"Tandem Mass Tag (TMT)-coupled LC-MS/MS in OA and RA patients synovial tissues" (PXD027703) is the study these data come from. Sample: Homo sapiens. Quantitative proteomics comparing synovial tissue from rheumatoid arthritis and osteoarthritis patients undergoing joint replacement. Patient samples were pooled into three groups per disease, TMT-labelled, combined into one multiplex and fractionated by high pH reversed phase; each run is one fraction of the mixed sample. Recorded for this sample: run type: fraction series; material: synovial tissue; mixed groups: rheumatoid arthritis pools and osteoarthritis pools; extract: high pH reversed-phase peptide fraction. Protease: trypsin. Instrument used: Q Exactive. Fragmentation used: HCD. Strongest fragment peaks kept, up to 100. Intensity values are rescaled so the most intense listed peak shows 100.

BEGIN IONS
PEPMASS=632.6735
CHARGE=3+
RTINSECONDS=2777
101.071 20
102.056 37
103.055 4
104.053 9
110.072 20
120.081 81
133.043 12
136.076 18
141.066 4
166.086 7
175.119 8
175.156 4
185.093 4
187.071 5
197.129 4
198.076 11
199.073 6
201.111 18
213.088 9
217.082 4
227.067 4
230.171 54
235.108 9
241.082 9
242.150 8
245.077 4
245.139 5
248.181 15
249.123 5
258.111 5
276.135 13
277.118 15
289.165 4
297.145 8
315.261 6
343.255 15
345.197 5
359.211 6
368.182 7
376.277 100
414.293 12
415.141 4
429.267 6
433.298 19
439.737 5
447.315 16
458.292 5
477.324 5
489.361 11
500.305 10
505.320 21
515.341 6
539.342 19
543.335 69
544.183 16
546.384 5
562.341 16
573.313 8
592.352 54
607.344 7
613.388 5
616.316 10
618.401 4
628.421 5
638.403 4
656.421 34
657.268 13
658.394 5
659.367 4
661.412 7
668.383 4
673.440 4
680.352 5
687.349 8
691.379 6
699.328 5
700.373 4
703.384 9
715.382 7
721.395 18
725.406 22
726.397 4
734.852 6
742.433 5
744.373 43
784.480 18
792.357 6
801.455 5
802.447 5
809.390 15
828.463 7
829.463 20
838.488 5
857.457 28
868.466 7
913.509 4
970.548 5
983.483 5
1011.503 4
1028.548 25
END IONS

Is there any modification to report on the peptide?
Yes. Modification(s): a TMT 6/10/11-plex tag on the N-terminus and a TMT 6/10/11-plex tag on K12.

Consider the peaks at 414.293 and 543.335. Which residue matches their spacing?
Observed difference: 129.042. Matching residue: glutamate (E). Residue mass: 129.043.

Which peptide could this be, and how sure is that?
[+229.1629]-IAELQEDFESEK[+229.1629], 99%

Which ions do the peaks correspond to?
* 376.277 = y1
* 505.320 = y2
* 592.352 = y3
* 721.395 = y4
* 868.466 = y5
* 983.483 = y6
* 343.255 = b1
* 414.293 = b2
* 543.335 = b3
* 656.421 = b4
* 784.480 = b5
* 1028.548 = b7
* 703.384 = y4-H2O
* 638.403 = b4-H2O
* 315.261 = a1
* 515.341 = a3
* 628.421 = a4
* 101.071 = Q immonium
* 102.056 = E immonium
* 120.081 = F immonium
* 230.171 = intact tag

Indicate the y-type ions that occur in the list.
y1, y2, y3, y4, y5 and y6.

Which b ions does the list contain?
b1, b2, b3, b4, b5 and b7.